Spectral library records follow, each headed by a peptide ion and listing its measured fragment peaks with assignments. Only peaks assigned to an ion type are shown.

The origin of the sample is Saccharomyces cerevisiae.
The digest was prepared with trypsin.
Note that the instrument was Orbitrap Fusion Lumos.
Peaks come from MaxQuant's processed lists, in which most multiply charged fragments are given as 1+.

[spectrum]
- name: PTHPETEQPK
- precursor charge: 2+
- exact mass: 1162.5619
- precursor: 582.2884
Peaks
199.108: 47 = b2;
226.155: 35 = y2-H2O;
227.102: 27 = internal-PE;
239.114: 47 = internal-TH;
244.166: 160 = y2;
318.157: 143 = b3-H2O;
336.166: 88 = b3;
354.215: 36 = y3-H2O;
355.199: 34 = y3-NH3;
414.709: 66 = y7 2+;
474.232: 85 = y8-H2O 2+;
533.764: 47 = y9 2+;
573.284: 43 = p-H2O 2+;
585.253: 96 = internal-PETEQ;
602.316: 26 = y5;
731.359: 46 = y6;
792.356: 42 = b7;
811.384: 28 = y7-NH3;
828.411: 999 = y7;
892.419: 21 = a8;
920.411: 116 = b8;
965.472: 447 = y8;
1163.572: 654 = p
Estimated confidence: 99%